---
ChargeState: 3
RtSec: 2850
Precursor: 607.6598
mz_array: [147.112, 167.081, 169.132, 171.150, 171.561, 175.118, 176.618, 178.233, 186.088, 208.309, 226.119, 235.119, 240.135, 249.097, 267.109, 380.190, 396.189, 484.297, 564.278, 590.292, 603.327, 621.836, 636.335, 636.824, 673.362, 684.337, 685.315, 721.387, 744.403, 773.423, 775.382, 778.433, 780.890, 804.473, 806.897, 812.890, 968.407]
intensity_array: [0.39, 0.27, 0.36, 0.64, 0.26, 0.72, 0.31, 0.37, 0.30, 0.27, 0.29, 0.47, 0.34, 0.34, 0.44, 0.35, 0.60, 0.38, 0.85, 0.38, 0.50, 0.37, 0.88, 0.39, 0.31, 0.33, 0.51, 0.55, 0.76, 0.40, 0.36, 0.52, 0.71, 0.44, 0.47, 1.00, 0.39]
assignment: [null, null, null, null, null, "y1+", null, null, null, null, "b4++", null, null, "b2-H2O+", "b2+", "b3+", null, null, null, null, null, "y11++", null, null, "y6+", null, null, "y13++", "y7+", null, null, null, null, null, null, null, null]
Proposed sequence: EHLAQLQEKAEQIAGR (prob. 90%)
Modifications: none; Calculated mass: 1819.9541 Da; Explained intensity: 24%; Bonds covered: 7 of 15; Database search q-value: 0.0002; From protein: Phytanoyl-CoA hydroxylase-interacting protein (Phyhip, Q8K0S0); Location: 118-133; Species: Mus musculus

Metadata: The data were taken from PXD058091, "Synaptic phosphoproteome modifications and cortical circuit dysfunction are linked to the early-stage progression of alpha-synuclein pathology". organism=Mus musculus. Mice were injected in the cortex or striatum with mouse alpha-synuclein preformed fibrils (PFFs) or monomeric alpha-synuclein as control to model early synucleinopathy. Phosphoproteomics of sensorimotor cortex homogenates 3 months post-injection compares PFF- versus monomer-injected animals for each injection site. Experimental condition: strain: C57; material: sensorimotor cortex homogenate; treatment: alpha-synuclein preformed fibrils; time: 3 months post-injection; extract: phosphopeptide enrichment (PolyMAC). Digest: trypsin. Acquired on Orbitrap Fusion Lumos with HCD.